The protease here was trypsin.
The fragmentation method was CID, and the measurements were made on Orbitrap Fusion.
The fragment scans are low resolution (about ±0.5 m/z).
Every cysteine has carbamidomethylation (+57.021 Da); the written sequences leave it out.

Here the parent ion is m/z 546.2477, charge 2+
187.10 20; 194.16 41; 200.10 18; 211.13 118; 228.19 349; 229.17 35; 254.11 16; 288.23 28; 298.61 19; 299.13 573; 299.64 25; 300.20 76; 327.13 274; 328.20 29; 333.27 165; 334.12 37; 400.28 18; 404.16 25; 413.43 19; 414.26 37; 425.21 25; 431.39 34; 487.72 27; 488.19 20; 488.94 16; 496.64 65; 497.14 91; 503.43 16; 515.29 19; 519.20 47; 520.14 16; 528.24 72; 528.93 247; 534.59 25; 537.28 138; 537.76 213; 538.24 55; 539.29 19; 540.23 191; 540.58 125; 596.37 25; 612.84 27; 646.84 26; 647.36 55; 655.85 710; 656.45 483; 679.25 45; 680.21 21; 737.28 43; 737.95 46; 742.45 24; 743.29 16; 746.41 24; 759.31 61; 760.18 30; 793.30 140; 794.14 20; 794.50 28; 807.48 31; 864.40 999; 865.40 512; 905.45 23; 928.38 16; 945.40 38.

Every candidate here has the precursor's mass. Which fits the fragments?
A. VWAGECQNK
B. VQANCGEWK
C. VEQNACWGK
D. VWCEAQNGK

VQANCGEWK, listed as B. The matched b and y ions number 4 for A, 11 for B, 3 for C and 3 for D.

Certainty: 99%
Identified fragments: 333.27 y2 | 519.20 y4 | 679.25 y5 | 793.30 y6 | 864.40 y7 | 497.14 y8²⁺ | 228.19 b2 | 299.13 b3 | 759.31 b7 | 945.40 b8 | 211.13 b2-NH3 | 928.38 b8-NH3 | 200.10 a2 | 537.28 p-H2O²⁺ | 520.14 y4+i | 680.21 y5+i | 760.18 b7+i | 794.14 y6+i | 865.40 y7+i